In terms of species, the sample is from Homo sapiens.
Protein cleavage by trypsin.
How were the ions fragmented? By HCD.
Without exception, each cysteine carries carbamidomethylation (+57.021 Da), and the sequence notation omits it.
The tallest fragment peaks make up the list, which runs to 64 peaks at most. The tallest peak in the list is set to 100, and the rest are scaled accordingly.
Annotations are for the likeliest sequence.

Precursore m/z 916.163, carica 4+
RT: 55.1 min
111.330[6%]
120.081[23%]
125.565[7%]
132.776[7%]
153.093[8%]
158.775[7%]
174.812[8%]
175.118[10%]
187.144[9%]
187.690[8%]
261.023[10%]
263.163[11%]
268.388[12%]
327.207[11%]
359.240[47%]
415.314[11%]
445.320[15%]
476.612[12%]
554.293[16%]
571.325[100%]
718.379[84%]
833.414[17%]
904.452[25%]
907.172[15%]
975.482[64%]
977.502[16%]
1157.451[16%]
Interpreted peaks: 120.081 Imm-F, 175.118 y1, 359.240 y3, 554.293 y5-NH3, 571.325 y5, 718.379 y6, 833.414 y7, 904.452 y8, 975.482 y9
Top hit: SSNNFNYGAYHSLEAIYHEM[Oxidation]DNIAADFPDLAR [60%]
Measured neutral mass: 3660.623 Da